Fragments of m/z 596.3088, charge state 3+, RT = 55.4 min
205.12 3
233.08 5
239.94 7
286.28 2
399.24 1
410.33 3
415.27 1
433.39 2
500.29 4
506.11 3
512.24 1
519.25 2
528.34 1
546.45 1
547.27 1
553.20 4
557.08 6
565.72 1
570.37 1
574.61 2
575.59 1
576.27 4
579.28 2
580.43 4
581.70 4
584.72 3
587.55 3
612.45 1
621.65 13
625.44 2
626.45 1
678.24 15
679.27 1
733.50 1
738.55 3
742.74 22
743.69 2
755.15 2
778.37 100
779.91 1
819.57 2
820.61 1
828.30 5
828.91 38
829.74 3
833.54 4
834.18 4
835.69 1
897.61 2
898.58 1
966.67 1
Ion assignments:
  205.12 a(2)
  233.08 b(2)
  286.28 b(3)-H2O
  557.08 y(9)^2
  621.65 y(10)^2
  625.44 y(5)
  626.45 y(5) iso1
  678.24 y(11)^2
  738.55 y(6)
  742.74 y(12)^2
  778.37 y(13)^2
  819.57 y(14)-H2O^2
  828.91 y(14)^2
Best hit: MTAELENPYILLHDK (prob. 99%)
Molecular formula: C80H127N19O25S; Calculated monoisotopic mass: 1785.8971 Da; Precursor mass error: +4.2 ppm; Share of listed intensity explained: 70%; Cleavages seen: 8 of 14; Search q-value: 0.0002; From protein: Chaperonin GroEL (groEL, A0A1E7YW66); Position in protein: 211-225; Taxon: Acidithiobacillus caldus

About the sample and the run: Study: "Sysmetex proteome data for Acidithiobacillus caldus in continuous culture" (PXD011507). The origin of the sample is Acidithiobacillus caldus. Conditions of this sample: strain: DSM 8584; genome: GCF_000175575.2; setting: axenic continuous culture, 38 °C; medium: Mackintosh basal salt medium with 5 mM potassium tetrathionate, pH 2.0. The peptides result from digestion with trypsin. How were the spectra acquired? On LTQ Orbitrap Elite, using CID. Low-resolution MS/MS; allow 0.5 m/z on fragment masses.